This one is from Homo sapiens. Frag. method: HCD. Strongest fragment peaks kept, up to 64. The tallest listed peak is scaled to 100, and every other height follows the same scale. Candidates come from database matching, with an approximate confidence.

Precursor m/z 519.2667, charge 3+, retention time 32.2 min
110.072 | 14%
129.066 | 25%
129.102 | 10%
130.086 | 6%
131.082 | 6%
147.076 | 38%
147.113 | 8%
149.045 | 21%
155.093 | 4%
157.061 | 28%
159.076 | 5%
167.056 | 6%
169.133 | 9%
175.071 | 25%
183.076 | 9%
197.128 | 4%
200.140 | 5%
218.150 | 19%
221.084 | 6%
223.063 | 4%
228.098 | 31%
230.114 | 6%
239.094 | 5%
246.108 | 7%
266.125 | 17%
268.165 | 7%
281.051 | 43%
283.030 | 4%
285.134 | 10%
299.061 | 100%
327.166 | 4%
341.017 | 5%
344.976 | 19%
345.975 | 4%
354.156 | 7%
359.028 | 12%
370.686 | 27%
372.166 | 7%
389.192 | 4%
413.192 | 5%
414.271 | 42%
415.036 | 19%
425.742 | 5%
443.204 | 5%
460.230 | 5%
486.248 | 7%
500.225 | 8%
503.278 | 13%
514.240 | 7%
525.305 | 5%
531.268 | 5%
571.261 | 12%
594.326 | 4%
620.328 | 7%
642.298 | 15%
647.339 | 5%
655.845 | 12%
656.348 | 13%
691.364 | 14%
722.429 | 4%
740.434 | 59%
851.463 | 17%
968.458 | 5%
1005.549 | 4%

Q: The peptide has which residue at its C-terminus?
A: K, that is, lysine.

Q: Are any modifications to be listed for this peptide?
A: None.

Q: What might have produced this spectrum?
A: SSAASFHQPTQPVAK, secure

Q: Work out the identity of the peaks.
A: 147.113 y1 | 218.150 y2 | 414.271 y4 | 740.434 y7 | 1005.549 y9 | 503.278 y9++ | 620.328 y11++ | 655.845 y12++ | 691.364 y13++ | 175.071 b2 | 246.108 b3 | 129.102 y1-H2O | 130.086 y1-NH3 | 200.140 y2-H2O | 525.305 y5-NH3 | 851.463 y8-NH3 | 425.742 y8-H2O++ | 647.339 y12-NH3++ | 157.061 b2-H2O | 228.098 b3-H2O | 147.076 a2 | 131.082 int(SA-CO) | 159.076 int(SA) | 169.133 int(PV-CO) | 197.128 int(PV) | 230.114 int(TQ) | 266.125 int(HQ) | 268.165 int(PVA) | 285.134 int(FH) | 327.166 int(QPT) | 354.156 int(SFH-H2O) | 372.166 int(SFH) | 413.192 int(FHQ) | 443.204 int(ASFH) | 500.225 int(SFHQ) | 594.326 int(PTQPVA) | 110.072 immonium H | 656.348 y12++ M+1

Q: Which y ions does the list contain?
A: y1, y2, y4, y7, y9, y11, y12 and y13.

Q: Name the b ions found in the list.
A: b2 and b3.

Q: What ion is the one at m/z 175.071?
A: m/z 175.071 corresponds to b2, i.e. the first 2 residues (SS), charge 1+.

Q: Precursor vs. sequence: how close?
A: Theoretical m/z = 519.2670, thus error = -0.5 ppm.